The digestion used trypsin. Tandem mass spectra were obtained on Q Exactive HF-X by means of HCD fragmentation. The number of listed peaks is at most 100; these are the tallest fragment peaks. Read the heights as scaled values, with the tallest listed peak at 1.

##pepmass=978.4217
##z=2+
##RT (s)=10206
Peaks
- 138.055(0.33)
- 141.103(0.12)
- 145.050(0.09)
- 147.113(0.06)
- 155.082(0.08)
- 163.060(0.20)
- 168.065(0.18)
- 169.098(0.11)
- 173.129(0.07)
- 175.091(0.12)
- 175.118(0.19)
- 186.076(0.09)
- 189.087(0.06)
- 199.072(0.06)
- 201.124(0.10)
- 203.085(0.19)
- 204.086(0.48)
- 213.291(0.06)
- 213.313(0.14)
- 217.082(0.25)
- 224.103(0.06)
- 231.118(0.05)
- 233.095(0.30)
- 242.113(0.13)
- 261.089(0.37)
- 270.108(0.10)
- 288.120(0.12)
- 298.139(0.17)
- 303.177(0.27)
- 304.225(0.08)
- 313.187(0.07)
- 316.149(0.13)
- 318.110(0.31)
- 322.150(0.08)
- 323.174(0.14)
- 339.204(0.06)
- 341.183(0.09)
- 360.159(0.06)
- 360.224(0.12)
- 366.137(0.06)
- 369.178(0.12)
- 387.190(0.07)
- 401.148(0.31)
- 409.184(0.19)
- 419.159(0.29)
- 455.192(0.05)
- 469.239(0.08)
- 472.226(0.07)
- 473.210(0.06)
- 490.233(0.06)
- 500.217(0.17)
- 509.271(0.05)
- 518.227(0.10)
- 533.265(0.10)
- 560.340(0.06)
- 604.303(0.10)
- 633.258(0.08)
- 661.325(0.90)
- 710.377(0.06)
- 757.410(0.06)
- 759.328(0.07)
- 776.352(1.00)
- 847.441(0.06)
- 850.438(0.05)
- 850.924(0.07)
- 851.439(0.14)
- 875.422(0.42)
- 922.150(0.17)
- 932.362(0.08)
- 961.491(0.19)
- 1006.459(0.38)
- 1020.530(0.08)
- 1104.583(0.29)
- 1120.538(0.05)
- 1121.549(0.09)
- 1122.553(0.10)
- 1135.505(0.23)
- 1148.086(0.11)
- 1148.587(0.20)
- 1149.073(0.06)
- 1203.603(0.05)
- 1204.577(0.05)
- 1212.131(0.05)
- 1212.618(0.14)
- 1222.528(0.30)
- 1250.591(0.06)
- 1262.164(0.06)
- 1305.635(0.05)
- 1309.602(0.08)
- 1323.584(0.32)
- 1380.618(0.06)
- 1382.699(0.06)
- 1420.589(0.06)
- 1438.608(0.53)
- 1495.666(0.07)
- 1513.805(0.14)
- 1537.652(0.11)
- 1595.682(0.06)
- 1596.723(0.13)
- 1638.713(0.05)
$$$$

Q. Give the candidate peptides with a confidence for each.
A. MADTVDTSEMVN[+0.9840]GATEQR
Confidence in the match: 99%

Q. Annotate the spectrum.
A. 173.129 (int TV-CO) | 175.091 (a(2)) | 175.118 (y(1)) | 189.087 (int TS) | 199.072 (int DT-H2O) | 201.124 (int TV) | 203.085 (b(2)) | 217.082 (int DT) | 233.095 (int EM-CO) | 261.089 (int EM) | 270.108 (int ADT-H2O) | 288.120 (int ADT) | 298.139 (int DTV-H2O) | 303.177 (y(2)) | 316.149 (int DTV) | 318.110 (b(3)) | 360.159 (int EMV) | 387.190 (int ADTV) | 401.148 (b(4)-H2O) | 419.159 (b(4)) | 490.233 (a(5)) | 500.217 (b(5)-H2O) | 518.227 (b(5)) | 533.265 (y(4)) | 604.303 (y(5)) | 633.258 (b(6)) | 661.325 (y(6)) | 759.328 (y(7)-NH3) | 776.352 (y(7)) | 875.422 (y(8)) | 932.362 (b(9)-H2O) | 1006.459 (y(9)) | 1135.505 (y(10)) | 1222.528 (y(11)) | 1323.584 (y(12)) | 1420.589 (y(13)-H2O) | 1438.608 (y(13)) | 1638.713 (y(15))